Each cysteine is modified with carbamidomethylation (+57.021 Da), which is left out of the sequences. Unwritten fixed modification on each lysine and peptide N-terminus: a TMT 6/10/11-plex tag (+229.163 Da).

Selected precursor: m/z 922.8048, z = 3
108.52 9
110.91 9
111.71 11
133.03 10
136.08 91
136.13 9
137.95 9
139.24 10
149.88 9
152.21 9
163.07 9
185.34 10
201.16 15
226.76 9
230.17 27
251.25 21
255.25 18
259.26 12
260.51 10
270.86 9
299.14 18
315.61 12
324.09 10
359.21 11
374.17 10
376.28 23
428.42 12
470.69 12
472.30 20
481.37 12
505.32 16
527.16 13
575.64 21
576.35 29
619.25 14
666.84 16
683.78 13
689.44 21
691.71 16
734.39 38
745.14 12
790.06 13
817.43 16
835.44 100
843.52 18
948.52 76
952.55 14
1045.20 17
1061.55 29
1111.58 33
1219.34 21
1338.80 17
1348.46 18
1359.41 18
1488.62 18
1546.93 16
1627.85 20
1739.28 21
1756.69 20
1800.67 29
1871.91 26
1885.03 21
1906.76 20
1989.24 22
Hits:
  EIFDTIYYAALDASCDLAEK: 0.99
Modifications: only the fixed ones
Formula: C119[13C]8H194N24[15N]2O40S
Error: +1.8 ppm
Intensity explained: 41%
Backbone bonds with an ion: 10 of 19
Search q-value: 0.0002
From protein: Ribonucleoside-diphosphate reductase subunit M1 (MGAL_10B016228, A0A8B6FGC7)
Neutral mass: 2765.393 Da
What each peak is:
mz,ion
136.08,Y immonium
230.17,intact tag
359.21,b1
376.28,y1
472.30,b2
505.32,y2
576.35,y3
666.84,y10-H2O^2+
689.44,y4
734.39,b4
817.43,b5-H2O
835.44,b5
948.52,b6
1111.58,b7

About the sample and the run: The sample under study is from Mytilus galloprovincialis. Sample conditions: material: oocytes; multiplexed conditions: seawater control, DMSO 1.5 M, ethylene glycol 1.5 M, each cryoprotectant with flash freezing or monitored slow freezing; fraction: 5. Protease: trypsin. Tandem mass spectra were obtained on LTQ Orbitrap Elite.